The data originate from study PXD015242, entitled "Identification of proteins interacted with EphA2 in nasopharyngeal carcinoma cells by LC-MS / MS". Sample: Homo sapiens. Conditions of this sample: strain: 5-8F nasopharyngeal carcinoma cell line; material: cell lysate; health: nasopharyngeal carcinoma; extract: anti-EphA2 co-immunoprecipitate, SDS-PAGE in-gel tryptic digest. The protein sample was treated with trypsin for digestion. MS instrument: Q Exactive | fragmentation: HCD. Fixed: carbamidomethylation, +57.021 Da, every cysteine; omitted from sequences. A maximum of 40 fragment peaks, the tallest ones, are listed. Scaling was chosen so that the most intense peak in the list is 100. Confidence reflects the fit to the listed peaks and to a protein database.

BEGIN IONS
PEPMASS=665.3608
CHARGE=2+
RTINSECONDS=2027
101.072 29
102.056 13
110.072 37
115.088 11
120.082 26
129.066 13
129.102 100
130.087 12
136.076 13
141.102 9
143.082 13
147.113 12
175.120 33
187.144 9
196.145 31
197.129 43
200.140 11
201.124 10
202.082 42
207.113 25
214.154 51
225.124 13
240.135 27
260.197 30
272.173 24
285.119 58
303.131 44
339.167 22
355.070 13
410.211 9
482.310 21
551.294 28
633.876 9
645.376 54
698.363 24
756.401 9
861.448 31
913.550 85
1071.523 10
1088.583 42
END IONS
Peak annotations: 175.120 y1 +R | 272.173 y2 +P | 482.310 y4 +PI | 645.376 y5 +Y | 861.448 y7 +TD | 1088.583 y9 +NL | 225.124 b2-NH3 | 339.167 b3-NH3 | 101.072 a1 | 214.154 a2 | 136.076 Imm-Y
ID: QINLTDYPIPR
Confidence in the match: 0.99
Not ruled out: none in contention
Theoretical neutral mass: 1328.7089 Da | Error: -1.4 ppm | Explained intensity: 30% | Cleavages seen: 6 of 10 | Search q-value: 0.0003 | Protein: Transcription factor 20 (TCF20, Q9UGU0) | Species: Homo sapiens | Measured neutral mass: 1328.707 Da | Order taken from the database: Q1-I2, N3-L4, T5-D6, P8-I9